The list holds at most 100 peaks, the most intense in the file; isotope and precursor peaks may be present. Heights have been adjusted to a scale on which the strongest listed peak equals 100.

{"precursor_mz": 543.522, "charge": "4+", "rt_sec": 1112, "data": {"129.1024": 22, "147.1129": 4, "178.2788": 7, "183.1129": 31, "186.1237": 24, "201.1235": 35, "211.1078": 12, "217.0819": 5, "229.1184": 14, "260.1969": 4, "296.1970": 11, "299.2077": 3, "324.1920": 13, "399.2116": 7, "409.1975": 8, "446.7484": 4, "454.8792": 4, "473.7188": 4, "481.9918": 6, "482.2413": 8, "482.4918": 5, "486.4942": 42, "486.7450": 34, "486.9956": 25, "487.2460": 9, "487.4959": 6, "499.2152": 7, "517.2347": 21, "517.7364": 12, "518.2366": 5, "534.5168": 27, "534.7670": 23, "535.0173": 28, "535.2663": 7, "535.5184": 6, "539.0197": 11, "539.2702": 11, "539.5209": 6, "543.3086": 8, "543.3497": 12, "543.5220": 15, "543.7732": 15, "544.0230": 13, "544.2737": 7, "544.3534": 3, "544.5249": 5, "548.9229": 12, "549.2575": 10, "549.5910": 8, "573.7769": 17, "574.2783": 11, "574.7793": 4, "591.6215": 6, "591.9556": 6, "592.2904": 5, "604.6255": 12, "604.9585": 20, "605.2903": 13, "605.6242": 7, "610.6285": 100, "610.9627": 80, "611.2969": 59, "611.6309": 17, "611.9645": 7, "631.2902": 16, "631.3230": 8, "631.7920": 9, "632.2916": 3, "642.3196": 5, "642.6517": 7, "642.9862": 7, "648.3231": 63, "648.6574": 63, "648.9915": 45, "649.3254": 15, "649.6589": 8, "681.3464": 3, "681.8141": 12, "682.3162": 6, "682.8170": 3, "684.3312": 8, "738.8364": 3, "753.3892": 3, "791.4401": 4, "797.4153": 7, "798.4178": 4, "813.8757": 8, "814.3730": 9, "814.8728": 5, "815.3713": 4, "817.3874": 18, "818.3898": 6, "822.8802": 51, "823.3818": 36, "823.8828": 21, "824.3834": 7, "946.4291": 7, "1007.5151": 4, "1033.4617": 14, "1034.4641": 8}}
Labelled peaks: 147.11 -> y_1, 260.20 -> y_2, 631.32 -> y_5, 817.39 -> y_7, 409.20 -> y_7²⁺, 946.43 -> y_8, 473.72 -> y_8²⁺, 1033.46 -> y_9, 517.23 -> y_9²⁺, 573.78 -> y_10²⁺, 631.29 -> y_11²⁺, 681.81 -> y_12²⁺, 454.88 -> y_12³⁺, 738.84 -> y_13²⁺, 822.88 -> y_15²⁺, 548.92 -> y_15³⁺, 591.62 -> y_16³⁺, 610.63 -> y_17³⁺, 648.32 -> y_18³⁺, 486.49 -> y_18⁴⁺, 681.35 -> y_19³⁺, 229.12 -> b_2, 129.10 -> y_1-H2O, 753.39 -> y_7-CH4SO, 813.88 -> y_15-H2O²⁺, 814.37 -> y_15-NH3²⁺, 211.11 -> b_2-H2O, 324.19 -> b_3-H2O, 791.44 -> b_8-H2O, 446.75 -> b_9-H2O²⁺, 1007.52 -> b_10-H2O, 201.12 -> a_2, 539.02 -> parent-H2O⁴⁺, 539.27 -> parent-NH3⁴⁺, 543.52 -> parent⁴⁺, 186.12 -> int(GK), 217.08 -> int(TD), 299.21 -> int(IGK), 499.22 -> int(PANTD), 486.75 -> y_18⁴⁺ iso1, 487.00 -> y_18⁴⁺ iso2, 487.25 -> y_18⁴⁺ iso3, 517.74 -> y_9²⁺ iso1, 518.24 -> y_9²⁺ iso2, 539.52 -> parent-NH3⁴⁺ iso1, 543.77 -> parent⁴⁺ iso1, 544.02 -> parent⁴⁺ iso2, 544.27 -> parent⁴⁺ iso3, 549.26 -> y_15³⁺ iso1, 549.59 -> y_15³⁺ iso2, 574.28 -> y_10²⁺ iso1, 574.78 -> y_10²⁺ iso2, 591.96 -> y_16³⁺ iso1, 592.29 -> y_16³⁺ iso2, 610.96 -> y_17³⁺ iso1, 611.30 -> y_17³⁺ iso2, 611.63 -> y_17³⁺ iso3, 631.79 -> y_11²⁺ iso1, 632.29 -> y_11²⁺ iso2, 648.66 -> y_18³⁺ iso1, 648.99 -> y_18³⁺ iso2, 649.33 -> y_18³⁺ iso3, 682.32 -> y_12²⁺ iso1, 682.82 -> y_12²⁺ iso2, 814.87 -> y_15-NH3²⁺ iso1, 815.37 -> y_15-NH3²⁺ iso2, 818.39 -> y_7 iso1, 823.38 -> y_15²⁺ iso1, 823.88 -> y_15²⁺ iso2, 824.38 -> y_15²⁺ iso3, 1034.46 -> y_9 iso1
Putative peptide: EVIGKPANTDISEGESM(ox)HLK
Reliability: very strong
Elemental formula: C91H151N25O34S | Share of listed intensity explained: 80% | Bonds covered: 15 of 19 | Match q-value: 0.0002 | Protein's organism: Bacillus subtilis | Neutral mass: 2170.059 Da | Stretches of unproven order: P6-A7, G14-E15, S16-H18

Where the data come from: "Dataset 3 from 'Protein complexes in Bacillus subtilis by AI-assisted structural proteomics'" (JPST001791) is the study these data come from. The biological material was derived from Bacillus subtilis subsp. subtilis str. 168. Sample conditions: strain: 168; material: cells, soluble proteome; treatment: in-cell crosslinking with DSSO; extract: crosslinked peptides enriched by cation exchange and size exclusion chromatography. Proteolytic enzyme: trypsin. The mass spectrometer used for acquisition was Orbitrap Fusion Lumos.